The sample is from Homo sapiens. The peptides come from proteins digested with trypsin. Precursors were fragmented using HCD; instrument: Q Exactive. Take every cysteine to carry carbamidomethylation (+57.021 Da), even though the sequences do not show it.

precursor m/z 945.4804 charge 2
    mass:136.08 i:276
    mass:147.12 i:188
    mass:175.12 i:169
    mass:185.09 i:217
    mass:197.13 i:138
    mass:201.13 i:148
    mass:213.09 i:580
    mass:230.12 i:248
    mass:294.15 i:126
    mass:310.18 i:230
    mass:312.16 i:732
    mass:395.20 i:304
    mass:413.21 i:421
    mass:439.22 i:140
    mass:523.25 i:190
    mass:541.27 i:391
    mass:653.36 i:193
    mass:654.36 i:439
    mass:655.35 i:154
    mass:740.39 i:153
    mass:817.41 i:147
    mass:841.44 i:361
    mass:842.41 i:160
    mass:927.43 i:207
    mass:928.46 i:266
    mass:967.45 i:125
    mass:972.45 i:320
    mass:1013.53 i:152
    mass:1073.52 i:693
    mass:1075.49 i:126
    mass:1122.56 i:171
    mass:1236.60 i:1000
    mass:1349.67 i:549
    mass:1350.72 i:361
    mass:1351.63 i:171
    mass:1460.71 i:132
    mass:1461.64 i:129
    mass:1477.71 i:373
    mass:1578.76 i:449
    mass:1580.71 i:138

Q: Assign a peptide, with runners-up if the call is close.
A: DPVTQLYTMTSTLEYK
Confidence in the match: near certain
Alternative assignments: none found

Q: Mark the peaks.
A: 1236.60 [y10], 312.16 [b3], 1073.52 [y9], 213.09 [b2], 1349.67 [y11], 1578.76 [y13], 654.36 [b6], 413.21 [b4], 541.27 [b5], 1477.71 [y12], 841.44 [y7], 972.45 [y8], 395.20 [b4-H2O], 136.08 [imm(Y)], 230.12 [internal TQ], 310.18 [y2], 185.09 [a2], 653.36 [y5], 523.25 [b5-H2O], 147.12 [y1], 740.39 [y6], 201.13 [internal VT], 817.41 [b7], 439.22 [y3], 197.13 [internal PV], 1460.71 [y12-NH3], 294.15 [b3-H2O]

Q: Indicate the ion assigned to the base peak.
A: The ion y10 accounts for m/z 1236.60: the last 10 residues (YTMTSTLEYK), charge 1+.

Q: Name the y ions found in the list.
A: y1, y2, y3, y5, y6, y7, y8, y9, y10, y11, y12 and y13.